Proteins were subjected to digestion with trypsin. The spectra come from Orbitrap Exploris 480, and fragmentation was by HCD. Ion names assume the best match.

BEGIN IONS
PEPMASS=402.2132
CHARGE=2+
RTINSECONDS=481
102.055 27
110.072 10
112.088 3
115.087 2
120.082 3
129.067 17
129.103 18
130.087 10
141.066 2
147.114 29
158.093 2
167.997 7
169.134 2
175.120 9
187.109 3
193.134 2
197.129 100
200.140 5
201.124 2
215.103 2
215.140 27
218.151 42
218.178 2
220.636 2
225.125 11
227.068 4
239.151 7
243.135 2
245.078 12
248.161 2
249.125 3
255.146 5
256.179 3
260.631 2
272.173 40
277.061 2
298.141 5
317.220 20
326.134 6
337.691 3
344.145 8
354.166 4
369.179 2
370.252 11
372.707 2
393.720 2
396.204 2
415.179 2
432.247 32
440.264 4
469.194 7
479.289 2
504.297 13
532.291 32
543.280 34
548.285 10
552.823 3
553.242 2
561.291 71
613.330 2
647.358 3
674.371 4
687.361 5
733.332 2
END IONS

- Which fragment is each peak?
  y1 (147.11); y2 (218.15); y3 (317.22); y4 (432.25); y5 (561.29); y6 (674.37); y6^2 (337.69); b2 (243.14); y1-18 (129.10); y1-17 (130.09); y2-18 (200.14); y2-17 (201.12); y5-18 (543.28); b2-18 (225.13); b3-18 (354.17); b4-18 (469.19); a1 (102.06); a2 (215.14); internal DV-28 (187.11); internal DV (215.10); internal ED-18 (227.07); internal ED (245.08); internal EDV-18 (326.13); internal EDV (344.15)

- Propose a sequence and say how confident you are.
  1. EIEDVAK (confident, 99%)

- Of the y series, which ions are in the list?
  y1, y2, y3, y4, y5 and y6.

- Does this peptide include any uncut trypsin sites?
  Zero missed sites.

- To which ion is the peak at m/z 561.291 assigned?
  The ion y5 accounts for m/z 561.291: the last 5 residues (EDVAK), charge 1+.

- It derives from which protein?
  Sporulation stage V, protein R (DEACI_1902, A0A8S0W329), residues 14 to 20.